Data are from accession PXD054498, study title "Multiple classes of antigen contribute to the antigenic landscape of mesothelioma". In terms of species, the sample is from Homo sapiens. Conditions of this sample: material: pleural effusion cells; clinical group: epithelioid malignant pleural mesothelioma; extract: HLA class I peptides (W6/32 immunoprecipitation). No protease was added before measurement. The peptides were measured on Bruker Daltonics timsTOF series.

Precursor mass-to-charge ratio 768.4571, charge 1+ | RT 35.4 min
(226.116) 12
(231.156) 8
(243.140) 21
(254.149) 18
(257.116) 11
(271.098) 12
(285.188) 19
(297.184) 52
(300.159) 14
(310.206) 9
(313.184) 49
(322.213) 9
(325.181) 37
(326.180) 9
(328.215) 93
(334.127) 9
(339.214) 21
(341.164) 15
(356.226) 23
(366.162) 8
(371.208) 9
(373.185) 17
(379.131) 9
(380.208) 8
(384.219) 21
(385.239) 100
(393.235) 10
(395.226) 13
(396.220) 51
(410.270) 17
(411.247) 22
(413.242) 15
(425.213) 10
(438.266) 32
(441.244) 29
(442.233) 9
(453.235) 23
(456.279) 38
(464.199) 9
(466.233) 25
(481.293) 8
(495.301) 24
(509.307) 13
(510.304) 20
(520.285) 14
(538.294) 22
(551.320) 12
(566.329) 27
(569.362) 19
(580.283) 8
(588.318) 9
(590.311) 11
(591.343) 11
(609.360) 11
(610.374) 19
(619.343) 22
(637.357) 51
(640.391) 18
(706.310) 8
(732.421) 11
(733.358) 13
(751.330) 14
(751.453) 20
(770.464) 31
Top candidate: GAALAGPVL (confidence 99%)
Molecular formula: C35H61N9O10; Monoisotopic mass: 767.4541 Da; Precursor mass error: -5.6 ppm; Protein's organism: Homo sapiens; Order not fixed by the main ion series: G1-A2
Peak annotations: 226.116 (internal-AGP), 254.149 (internal-GPV), 285.188 (a4), 310.206 (y3-H2O), 313.184 (b4), 325.181 (internal-AGPV), 326.180 (internal-AGPV iso1), 328.215 (y3), 356.226 (a5), 384.219 (b5), 385.239 (y4), 413.242 (a6), 441.244 (b6), 456.279 (y5), 510.304 (a7), 520.285 (b7-H2O), 538.294 (b7), 569.362 (y6), 609.360 (a8), 619.343 (b8-H2O), 637.357 (b8), 640.391 (y7)